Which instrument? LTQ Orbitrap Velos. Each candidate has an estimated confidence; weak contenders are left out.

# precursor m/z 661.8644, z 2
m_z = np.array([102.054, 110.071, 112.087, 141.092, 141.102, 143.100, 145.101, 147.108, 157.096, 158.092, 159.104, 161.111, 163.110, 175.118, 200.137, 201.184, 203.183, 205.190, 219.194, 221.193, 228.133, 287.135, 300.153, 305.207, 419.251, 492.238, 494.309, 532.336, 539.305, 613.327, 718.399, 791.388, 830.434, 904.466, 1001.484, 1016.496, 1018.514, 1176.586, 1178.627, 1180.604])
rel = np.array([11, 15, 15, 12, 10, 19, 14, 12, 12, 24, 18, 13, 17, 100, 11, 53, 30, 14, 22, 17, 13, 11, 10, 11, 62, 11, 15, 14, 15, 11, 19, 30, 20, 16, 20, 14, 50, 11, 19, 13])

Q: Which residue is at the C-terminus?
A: Arginine (R)

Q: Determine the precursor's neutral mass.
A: A neutral mass of 1321.714 Da follows from (m/z − 1.00728) × 2.

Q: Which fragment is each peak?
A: {"y1": 175.118, "y4": 492.238, "y7": 791.388, "y8": 904.466, "b1": 419.251, "b2": 532.336, "b4": 718.399, "y1-NH3": 158.092, "y2-NH3": 287.135, "int. LEG": 300.153, "immonium E": 102.054, "immonium R-NH3": 112.087, "cleaved tag": 305.207}

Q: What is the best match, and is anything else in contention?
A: [iTRAQ8plex]-NLEGLSTER
Probability correct: 0.99

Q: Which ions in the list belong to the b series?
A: b1, b2 and b4.

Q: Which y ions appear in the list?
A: y1, y4, y7 and y8.

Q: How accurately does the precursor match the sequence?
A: Calculation gives m/z 661.8645, hence an error of -0.2 ppm.

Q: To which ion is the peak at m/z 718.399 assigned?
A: m/z 718.399 is assigned as b4, that is, the first 4 residues (NLEG), charge 1+.